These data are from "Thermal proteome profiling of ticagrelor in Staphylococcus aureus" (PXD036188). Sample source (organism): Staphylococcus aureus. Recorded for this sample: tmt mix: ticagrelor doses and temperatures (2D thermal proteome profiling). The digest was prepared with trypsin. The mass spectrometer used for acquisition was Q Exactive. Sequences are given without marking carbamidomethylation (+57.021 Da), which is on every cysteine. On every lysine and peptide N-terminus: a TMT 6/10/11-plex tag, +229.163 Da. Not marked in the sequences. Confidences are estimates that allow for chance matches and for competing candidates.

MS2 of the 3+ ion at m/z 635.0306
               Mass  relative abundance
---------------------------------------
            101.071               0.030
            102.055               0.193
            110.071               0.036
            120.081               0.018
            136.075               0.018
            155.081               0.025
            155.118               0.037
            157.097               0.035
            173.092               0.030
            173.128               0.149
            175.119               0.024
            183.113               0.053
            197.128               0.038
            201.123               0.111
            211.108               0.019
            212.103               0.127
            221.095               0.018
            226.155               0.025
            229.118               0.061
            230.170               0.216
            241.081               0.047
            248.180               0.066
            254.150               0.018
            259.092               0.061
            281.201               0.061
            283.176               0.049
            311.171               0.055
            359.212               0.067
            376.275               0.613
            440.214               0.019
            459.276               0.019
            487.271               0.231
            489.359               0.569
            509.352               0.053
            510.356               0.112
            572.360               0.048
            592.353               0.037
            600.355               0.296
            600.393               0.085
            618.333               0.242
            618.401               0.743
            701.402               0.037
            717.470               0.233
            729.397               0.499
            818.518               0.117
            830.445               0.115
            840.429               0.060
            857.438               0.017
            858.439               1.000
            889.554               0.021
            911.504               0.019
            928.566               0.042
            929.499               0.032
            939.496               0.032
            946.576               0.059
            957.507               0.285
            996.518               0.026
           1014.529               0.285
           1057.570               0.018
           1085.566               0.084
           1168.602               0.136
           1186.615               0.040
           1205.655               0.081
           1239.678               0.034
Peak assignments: 101.07 imm. Q | 102.06 imm. E | 155.08 AT-H2O internal | 157.10 VG internal | 173.09 AT internal | 173.13 TV-CO internal | 183.11 TV-H2O internal | 201.12 TV internal | 211.11 EV-H2O internal | 229.12 EV internal | 230.17 whole tag | 241.08 EE-H2O internal | 259.09 EE internal | 359.21 b1 | 376.28 y1 | 459.28 a2 | 487.27 b2 | 489.36 y2 | 572.36 a3 | 600.36 b3 | 600.39 y3-H2O | 618.40 y3 | 701.40 a4 | 717.47 y4 | 729.40 b4 | 818.52 y5 | 830.45 a5 | 840.43 b5-H2O | 858.44 b5 | 889.55 y6 | 928.57 y7-H2O | 939.50 b6-H2O | 946.58 y7 | 957.51 b6 | 996.52 b7-H2O | 1014.53 b7 | 1057.57 a8 | 1085.57 b8 | 1168.60 b9-H2O | 1186.62 b9
Candidate: EQLEEVGATVELK (secure, 99%)
Modifications: only the fixed ones
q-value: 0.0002
Source protein: Large ribosomal subunit protein bL12 (rplL, P66061)
Position in protein: 110-122
Species: Staphylococcus aureus
Observed mass: 1902.070 Da
Residues whose order the peaks leave open: none